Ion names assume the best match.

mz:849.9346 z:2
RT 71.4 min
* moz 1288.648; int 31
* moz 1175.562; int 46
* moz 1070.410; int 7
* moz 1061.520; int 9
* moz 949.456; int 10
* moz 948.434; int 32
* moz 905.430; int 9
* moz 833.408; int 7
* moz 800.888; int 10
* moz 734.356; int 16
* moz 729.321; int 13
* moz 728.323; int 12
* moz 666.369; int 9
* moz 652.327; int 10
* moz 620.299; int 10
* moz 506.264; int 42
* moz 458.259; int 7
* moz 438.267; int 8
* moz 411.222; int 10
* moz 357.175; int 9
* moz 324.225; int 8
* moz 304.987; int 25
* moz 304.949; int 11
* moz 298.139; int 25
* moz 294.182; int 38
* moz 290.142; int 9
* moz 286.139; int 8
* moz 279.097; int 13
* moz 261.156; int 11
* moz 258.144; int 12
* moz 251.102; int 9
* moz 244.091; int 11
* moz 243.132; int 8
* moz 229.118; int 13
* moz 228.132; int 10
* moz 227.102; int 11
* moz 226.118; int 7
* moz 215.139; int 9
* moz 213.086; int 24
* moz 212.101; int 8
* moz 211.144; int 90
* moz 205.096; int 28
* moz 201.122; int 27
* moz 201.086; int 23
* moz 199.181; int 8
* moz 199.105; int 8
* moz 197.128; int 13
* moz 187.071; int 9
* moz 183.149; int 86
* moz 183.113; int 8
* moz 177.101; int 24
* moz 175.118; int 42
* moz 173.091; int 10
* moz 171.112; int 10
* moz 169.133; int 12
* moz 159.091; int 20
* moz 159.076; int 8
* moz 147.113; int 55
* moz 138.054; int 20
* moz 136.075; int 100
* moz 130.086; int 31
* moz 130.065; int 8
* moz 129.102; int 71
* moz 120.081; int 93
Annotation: 120.08: imm(F) | 129.10: y1-H2O | 130.09: y1-NH3 | 147.11: y1 | 173.09: a2 | 201.09: b2 | 294.18: y2 | 298.14: b3 | 324.23: internal PLI | 411.22: b4 | 438.27: internal PLIN | 506.26: y4 | 620.30: y5 | 734.36: y6 | 833.41: y7 | 948.43: y8 | 1061.52: y9 | 1175.56: y10 | 1288.65: y11
Candidates: {"AEPLINLDVNNPDFK": "99%"}
Modified residues: none | Precursor mass error: -4.6 ppm | Intensity explained: 41% | Bond coverage: 12 of 14 | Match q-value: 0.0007 | Protein: RNA transcription, translation and transport factor protein (RTRAF, Q9CQE8) | Location: 117-131 | Protein's organism: Mus musculus | Neutral mass: 1697.855 Da | Peptide ends: one end was not made by the enzyme

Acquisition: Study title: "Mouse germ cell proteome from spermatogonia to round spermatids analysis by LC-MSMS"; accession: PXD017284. The sample was sourced from Mus musculus. Experimental condition: material: male germ cells; fraction: fraction 1. Proteins were proteolysed with trypsin. Fragmentation by HCD; spectra measured on Q Exactive HF.